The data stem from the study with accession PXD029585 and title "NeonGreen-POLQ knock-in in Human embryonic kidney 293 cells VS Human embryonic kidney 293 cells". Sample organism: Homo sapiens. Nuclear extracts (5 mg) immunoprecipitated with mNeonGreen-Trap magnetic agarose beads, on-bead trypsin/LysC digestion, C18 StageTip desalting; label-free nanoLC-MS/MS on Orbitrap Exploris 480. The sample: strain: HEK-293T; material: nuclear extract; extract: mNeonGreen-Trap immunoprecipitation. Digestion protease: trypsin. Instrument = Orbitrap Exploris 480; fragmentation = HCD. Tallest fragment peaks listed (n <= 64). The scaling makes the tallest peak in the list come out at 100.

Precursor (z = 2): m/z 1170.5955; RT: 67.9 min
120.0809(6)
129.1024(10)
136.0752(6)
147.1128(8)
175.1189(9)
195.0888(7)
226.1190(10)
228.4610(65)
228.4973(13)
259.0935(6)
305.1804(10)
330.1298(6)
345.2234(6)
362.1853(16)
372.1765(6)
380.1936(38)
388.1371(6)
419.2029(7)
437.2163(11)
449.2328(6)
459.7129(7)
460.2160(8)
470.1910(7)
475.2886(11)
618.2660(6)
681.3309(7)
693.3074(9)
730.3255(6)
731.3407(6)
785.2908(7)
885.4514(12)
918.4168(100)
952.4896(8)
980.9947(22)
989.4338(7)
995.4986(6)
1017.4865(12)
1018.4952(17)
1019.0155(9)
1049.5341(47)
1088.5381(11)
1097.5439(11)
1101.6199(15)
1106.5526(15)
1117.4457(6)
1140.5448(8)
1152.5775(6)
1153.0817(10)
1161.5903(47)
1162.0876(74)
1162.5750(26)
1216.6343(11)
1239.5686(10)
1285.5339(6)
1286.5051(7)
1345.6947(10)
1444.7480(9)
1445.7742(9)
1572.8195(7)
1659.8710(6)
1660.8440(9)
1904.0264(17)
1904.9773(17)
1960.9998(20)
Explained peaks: 120.0809 -> imm F | 129.1024 -> y1-H2O | 147.1128 -> y1 | 195.0888 -> int. HG | 305.1804 -> y3 | 362.1853 -> b3-H2O | 380.1936 -> b3 | 419.2029 -> b4-H2O | 437.2163 -> b4 | 460.2160 -> int. PFSQ | 475.2886 -> y5 | 681.3309 -> b6 | 952.4896 -> y17 2+ | 980.9947 -> y18 2+ | 995.4986 -> b9 | 1018.4952 -> b18 2+ | 1049.5341 -> y19 2+ | 1088.5381 -> b20-H2O 2+ | 1097.5439 -> b20 2+ | 1101.6199 -> y10 | 1161.5903 -> prec-H2O 2+ | 1162.0876 -> prec-NH3 2+ | 1216.6343 -> y11 | 1239.5686 -> b11 | 1345.6947 -> y12 | 1444.7480 -> y13 | 1572.8195 -> y14 | 1659.8710 -> y15 | 1960.9998 -> y18
Peptide: ELHGPFSQVEDLERVEGITGK (secure)
Mods: none; Formula: C102H162N28O35; Mass error: +0.3 ppm; Cleavages seen: 12 of 20; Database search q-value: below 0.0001; Protein: Kinesin-like protein KIF22 (KIF22, Q14807); Residues: 623-643; Species: Homo sapiens; Precursor neutral mass: 2339.176 Da; Order not shown by the fragments: E1-L2, P5-F6, L12-E16, G17-I18, T19-G20